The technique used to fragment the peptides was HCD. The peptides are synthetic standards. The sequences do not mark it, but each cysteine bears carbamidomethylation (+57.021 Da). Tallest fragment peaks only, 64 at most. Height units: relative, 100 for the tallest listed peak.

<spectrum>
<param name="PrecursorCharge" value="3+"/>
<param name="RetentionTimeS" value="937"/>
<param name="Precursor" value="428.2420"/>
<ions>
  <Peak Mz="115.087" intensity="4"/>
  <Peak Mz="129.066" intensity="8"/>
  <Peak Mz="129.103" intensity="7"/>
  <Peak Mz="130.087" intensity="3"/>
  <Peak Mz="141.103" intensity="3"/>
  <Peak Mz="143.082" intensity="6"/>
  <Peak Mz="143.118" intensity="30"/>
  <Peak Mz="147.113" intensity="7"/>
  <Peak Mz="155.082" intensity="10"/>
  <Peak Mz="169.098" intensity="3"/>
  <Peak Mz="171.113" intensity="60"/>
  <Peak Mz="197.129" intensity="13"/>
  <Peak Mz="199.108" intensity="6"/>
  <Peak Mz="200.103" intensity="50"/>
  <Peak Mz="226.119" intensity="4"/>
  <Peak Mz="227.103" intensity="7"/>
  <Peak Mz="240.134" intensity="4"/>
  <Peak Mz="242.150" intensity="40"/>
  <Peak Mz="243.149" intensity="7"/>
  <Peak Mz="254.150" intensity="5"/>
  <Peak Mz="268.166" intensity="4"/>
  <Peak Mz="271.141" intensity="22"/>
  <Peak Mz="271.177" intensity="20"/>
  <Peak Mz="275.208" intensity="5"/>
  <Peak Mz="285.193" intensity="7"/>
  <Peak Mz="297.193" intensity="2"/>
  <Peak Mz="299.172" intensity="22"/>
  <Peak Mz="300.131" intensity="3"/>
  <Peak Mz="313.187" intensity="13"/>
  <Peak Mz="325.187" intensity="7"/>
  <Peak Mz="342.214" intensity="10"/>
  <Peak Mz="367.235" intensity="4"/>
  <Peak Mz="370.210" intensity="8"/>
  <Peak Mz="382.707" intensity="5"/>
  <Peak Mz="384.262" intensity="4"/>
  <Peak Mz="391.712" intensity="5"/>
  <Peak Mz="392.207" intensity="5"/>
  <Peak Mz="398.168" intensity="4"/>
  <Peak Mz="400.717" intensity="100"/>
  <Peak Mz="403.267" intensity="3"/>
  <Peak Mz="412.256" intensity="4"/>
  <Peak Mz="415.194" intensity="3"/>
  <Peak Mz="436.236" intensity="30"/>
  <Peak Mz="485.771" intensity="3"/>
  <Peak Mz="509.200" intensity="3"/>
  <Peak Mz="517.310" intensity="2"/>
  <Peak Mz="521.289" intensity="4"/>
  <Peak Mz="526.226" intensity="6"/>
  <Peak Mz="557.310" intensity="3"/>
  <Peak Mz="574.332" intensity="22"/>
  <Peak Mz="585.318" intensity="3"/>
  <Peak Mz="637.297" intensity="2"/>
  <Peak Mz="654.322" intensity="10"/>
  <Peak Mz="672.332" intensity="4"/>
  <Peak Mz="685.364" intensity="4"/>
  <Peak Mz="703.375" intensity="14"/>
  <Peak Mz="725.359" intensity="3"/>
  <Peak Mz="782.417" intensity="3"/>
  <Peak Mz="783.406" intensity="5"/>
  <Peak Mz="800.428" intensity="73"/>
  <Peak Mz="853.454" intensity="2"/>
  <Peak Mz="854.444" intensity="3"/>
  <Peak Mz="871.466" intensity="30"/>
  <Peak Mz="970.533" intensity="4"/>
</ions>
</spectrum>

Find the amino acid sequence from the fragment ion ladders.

The precursor at m/z 428.2420, charge 3+, has a neutral mass of 1281.704 Da.

y ladder, read from the C-terminal end, beginning with water plus a proton (19.018):
y1 147.113: +128.095 = K
y2 275.208: +128.095 = K
y3 403.267: +128.059 = Q
y4 517.310: +114.043 = N
y5 574.332: +57.022 = G
y6 703.375: +129.043 = E
y7 800.428: +97.053 = P
y8 871.466: +71.038 = A
y9 970.533: +99.067 = V
Subtract the last y ion from the whole peptide (MH+): 312.18 = a stretch of undetermined residues

The b ions, taken from the N-terminus, build up from a proton (1.007):
b2 171.113: +170.106 = a mass that would fit A + V, or G + L/I
b3 242.150: +71.037 = A
b4 313.187: +71.037 = A
b5 412.256: +99.069 = V

From these steps alone: [170.106]AAVAPEGNQKK.

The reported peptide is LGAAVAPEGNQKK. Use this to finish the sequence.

170.106 Da is LG, whose residues add up to 170.106.
Peptide mass: 1281.704 Da (calculated).

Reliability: 0.99
Peaks accounted for:
115.087  internal-AA-CO
129.066  internal-GA
129.103  y1-H2O
130.087  y1-NH3
141.103  internal-AP-CO
143.082  internal-AA
143.118  a2
147.113  y1
169.098  internal-AP
171.113  b2
199.108  internal-PE-CO
200.103  internal-GAA
227.103  internal-PE
242.150  b3
268.166  internal-VAP
275.208  y2
285.193  a4
299.172  internal-GAAV
300.131  internal-GNQ
313.187  b4
384.262  a5
391.712  y7-H2O++
392.207  y7-NH3++
398.168  internal-PEGN
400.717  y7++
403.267  y3
412.256  b5
436.236  y8++
485.771  y9++
517.310  y4
521.289  y10++
526.226  internal-PEGNQ
557.310  y5-NH3
574.332  y5
585.318  y12++
654.322  internal-PEGNQK
685.364  y6-H2O
703.375  y6
782.417  y7-H2O
783.406  y7-NH3
800.428  y7
853.454  y8-H2O
854.444  y8-NH3
871.466  y8
970.533  y9